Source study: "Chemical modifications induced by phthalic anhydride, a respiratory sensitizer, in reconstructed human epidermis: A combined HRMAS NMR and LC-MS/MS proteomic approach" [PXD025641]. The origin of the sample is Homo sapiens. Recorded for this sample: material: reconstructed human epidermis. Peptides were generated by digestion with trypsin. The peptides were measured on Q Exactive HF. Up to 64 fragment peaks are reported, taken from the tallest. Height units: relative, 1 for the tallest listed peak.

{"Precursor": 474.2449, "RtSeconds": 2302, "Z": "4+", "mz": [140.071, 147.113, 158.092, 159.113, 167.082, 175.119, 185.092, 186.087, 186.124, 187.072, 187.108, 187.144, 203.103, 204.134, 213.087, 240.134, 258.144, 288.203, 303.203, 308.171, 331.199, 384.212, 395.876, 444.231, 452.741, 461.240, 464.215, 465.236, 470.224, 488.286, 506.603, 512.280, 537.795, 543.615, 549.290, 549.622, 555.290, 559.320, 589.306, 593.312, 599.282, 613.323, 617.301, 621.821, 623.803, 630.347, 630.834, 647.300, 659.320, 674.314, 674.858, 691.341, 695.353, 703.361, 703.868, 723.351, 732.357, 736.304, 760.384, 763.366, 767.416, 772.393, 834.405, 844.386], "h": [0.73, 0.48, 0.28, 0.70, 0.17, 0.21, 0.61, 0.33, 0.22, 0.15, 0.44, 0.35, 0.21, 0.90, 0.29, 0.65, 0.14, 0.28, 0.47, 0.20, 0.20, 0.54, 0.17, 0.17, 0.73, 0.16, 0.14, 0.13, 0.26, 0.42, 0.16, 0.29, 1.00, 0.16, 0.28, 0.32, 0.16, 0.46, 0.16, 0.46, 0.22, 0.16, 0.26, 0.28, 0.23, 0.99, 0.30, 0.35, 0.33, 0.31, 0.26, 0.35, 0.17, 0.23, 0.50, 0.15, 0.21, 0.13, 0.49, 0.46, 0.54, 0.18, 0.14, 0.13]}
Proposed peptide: ETEKFGQGIHHAAGQVGK
Probability correct: 99%
Alternatives: none in contention
Calculated mass: 1892.9493 Da; Mass error: +0.6 ppm; Share of listed intensity explained: 55%; Bonds covered: 12 of 17; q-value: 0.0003; From protein: Suprabasin (SBSN, Q6UWP8); Protein's organism: Homo sapiens; Measured neutral mass: 1892.950 Da
Peak labels: 147.11 (y1), 158.09 (internal GQ-CO), 186.09 (internal GQ), 186.12 (y2-H2O), 187.11 (y2-NH3), 203.10 (a2), 204.13 (y2), 213.09 (b2-H2O), 240.13 (internal EK-H2O), 258.14 (internal EK), 303.20 (y3), 308.17 (internal GIH), 384.21 (y8²⁺), 444.23 (y9-NH3²⁺), 452.74 (y9²⁺), 470.22 (b4-H2O), 488.29 (y5), 512.28 (y15³⁺), 537.80 (y11²⁺), 555.29 (y16³⁺), 559.32 (y6), 593.31 (y12-NH3²⁺), 621.82 (y13-NH3²⁺), 623.80 (b11-H2O²⁺), 659.32 (b12-H2O²⁺), 674.31 (b6-H2O), 695.35 (y14-NH3²⁺), 703.87 (y14²⁺), 723.35 (b14-H2O²⁺), 732.36 (b14²⁺), 767.42 (y8)